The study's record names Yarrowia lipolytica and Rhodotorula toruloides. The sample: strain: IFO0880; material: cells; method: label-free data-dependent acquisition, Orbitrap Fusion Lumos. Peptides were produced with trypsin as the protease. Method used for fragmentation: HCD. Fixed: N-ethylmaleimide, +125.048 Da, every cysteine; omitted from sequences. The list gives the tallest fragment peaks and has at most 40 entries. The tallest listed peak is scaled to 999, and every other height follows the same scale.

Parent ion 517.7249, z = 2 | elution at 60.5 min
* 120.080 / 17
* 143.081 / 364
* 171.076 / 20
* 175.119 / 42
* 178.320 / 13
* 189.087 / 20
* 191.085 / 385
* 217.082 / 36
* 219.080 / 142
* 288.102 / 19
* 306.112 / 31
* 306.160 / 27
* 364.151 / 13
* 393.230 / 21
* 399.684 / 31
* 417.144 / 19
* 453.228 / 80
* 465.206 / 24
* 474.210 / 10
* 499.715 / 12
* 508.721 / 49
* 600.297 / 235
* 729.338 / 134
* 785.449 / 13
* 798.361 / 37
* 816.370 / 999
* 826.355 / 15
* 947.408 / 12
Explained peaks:
y1 +R	175.119
y2 +M	306.160
y3 +F	453.228
y4 +F	600.297
y5 +E	729.338
y6 +S	816.370
y7 +M	947.408
y7^2+	474.210
b2 +SM	219.080
b3 +S	306.112
y6-H2O	798.361
y6-H2O^2+	399.684
y7-H2O^2+	465.206
b3-H2O	288.102
b4-H2O	417.144
a2	191.085
precursor-H2O^2+	508.721
SE-CO internal	189.087
SE internal	217.082
SEF internal	364.151
immonium F	120.080
Putative IDs:
  SMSEFFMR [99%]
Share of listed intensity explained: 84% | Bond coverage: 7 of 7 | Precursor neutral mass: 1033.435 Da | Stretches of unproven order: none